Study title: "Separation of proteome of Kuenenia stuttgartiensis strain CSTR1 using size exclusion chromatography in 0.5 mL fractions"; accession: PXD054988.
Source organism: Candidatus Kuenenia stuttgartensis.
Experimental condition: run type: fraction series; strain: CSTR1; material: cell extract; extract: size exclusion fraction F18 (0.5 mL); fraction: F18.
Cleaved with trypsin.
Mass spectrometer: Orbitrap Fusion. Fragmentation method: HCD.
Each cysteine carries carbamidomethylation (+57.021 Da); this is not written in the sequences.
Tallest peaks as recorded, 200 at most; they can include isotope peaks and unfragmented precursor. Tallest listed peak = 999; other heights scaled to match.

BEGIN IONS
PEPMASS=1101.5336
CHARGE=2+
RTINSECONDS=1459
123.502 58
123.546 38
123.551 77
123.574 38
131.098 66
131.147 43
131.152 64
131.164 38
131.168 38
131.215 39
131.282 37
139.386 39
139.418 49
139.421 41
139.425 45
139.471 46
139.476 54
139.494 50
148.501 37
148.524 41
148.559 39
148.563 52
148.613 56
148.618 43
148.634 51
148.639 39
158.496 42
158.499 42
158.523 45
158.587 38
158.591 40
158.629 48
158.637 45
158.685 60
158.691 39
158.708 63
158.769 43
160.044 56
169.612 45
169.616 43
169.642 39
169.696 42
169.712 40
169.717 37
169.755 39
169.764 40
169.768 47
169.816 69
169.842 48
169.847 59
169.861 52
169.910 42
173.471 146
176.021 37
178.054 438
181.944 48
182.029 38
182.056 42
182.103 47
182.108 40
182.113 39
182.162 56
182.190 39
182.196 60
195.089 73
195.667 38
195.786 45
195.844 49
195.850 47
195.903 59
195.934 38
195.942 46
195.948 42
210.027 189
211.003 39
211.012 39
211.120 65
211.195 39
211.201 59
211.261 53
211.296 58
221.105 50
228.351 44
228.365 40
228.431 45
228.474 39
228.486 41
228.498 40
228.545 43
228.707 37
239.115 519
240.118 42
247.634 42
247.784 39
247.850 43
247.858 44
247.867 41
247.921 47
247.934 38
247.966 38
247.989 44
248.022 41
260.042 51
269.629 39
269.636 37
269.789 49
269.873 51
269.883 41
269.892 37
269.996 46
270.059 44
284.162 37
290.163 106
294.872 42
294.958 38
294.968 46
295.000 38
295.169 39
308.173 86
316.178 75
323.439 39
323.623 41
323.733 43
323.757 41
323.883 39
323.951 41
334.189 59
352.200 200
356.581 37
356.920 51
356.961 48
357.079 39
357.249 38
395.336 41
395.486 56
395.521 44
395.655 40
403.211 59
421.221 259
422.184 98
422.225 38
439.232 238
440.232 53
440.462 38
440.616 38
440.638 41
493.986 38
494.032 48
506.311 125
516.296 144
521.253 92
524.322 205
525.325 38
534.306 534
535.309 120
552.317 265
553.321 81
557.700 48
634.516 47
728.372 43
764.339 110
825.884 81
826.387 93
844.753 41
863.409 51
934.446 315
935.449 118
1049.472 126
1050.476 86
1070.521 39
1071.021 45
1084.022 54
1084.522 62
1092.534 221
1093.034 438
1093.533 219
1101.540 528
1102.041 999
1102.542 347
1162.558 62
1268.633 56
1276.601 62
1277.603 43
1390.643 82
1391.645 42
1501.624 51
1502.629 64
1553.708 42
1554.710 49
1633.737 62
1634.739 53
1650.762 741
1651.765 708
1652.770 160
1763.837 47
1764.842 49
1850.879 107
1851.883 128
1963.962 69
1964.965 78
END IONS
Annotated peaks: a2+ (211.120), b2-H2O+ (221.105), b2+ (239.115), b2+ isotope (240.118), b3-H2O+ (334.189), b3+ (352.200), b4-H2O+ (421.221), y3+ (422.184), b4-H2O+ isotope (422.225), b4+ (439.232), b4+ isotope (440.232), y4+ (521.253), a5+ (524.322), a5+ isotope (525.325), b5-H2O+ (534.306), b5-H2O+ isotope (535.309), b5+ (552.317), b5+ isotope (553.321), y6+ (764.339), y14++ (825.884), y14++ isotope (826.387), y7+ (863.409), y8+ (934.446), y8+ isotope (935.449), y9+ (1049.472), y9+ isotope (1050.476), precursor-H2O++ (1092.534), precursor-NH3++ (1093.034), precursor-NH3++ isotope (1093.533), precursor++ (1101.540), precursor++ isotope (1102.041), precursor++ 2nd isotope (1102.542), y10+ (1162.558), b11+ (1268.633), y11+ (1276.601), y11+ isotope (1277.603), y12+ (1390.643), y12+ isotope (1391.645), y13+ (1553.708), y13+ isotope (1554.710), y14-NH3+ (1633.737), y14-NH3+ isotope (1634.739), y14+ (1650.762), y14+ isotope (1651.765), y14+ 2nd isotope (1652.770), y15+ (1763.837), y15+ isotope (1764.842), y16+ (1850.879), y16+ isotope (1851.883), y17+ (1963.962), y17+ isotope (1964.965)
Proposed peptide: HTISLPYNNIDAVNEVCSR
Reliability: 99%
Monoisotopic mass: 2201.0535 Da
Precursor mass error: -0.4 ppm
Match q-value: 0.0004
Protein: Glutamate-1-semialdehyde 2,1-aminomutase (hemL, Q1Q3G1)
Organism: Kuenenia stuttgartiensis
Measured neutral mass: 2201.053 Da